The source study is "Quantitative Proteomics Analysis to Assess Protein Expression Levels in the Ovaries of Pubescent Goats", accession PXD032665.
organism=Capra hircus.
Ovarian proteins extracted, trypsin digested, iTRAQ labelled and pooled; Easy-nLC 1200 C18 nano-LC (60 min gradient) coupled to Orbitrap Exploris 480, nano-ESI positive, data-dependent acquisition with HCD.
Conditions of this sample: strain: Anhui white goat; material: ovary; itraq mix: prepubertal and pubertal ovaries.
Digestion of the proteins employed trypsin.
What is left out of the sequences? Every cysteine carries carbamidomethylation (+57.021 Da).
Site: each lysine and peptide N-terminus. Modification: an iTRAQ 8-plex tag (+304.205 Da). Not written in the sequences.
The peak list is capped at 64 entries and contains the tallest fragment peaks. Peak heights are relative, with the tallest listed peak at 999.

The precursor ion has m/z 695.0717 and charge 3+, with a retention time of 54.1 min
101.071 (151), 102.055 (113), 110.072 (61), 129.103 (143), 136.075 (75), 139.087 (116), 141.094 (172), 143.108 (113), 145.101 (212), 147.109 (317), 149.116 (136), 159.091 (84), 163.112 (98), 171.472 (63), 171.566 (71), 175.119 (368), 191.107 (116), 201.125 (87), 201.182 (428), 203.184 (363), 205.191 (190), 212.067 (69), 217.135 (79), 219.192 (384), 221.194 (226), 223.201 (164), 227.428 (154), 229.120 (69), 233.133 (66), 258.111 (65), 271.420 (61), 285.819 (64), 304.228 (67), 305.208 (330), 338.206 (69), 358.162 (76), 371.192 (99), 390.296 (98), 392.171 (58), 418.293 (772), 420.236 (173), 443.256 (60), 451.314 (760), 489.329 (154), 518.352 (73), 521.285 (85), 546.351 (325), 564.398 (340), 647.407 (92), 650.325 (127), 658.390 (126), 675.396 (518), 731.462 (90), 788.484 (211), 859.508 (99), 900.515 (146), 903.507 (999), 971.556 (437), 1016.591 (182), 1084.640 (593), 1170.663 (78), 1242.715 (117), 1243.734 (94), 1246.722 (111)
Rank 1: LQEIDIFNNQLK, probability 99%
Precursor mass error: -0.1 ppm
Matched intensity: 41%
Cleavages seen: 8 of 11
Order taken from the database: F7-Q10
Peak assignments: 451.31 -> y1+ | 564.40 -> y2+ | 418.29 -> b1+ | 546.35 -> b2+ | 675.40 -> b3+ | 788.48 -> b4+ | 903.51 -> b5+ | 1016.59 -> b6+ | 390.30 -> a1+ | 518.35 -> a2+ | 647.41 -> a3+ | 358.16 -> internal-EID | 371.19 -> internal-QEI | 101.07 -> imm. Q | 102.06 -> imm. E | 305.21 -> whole tag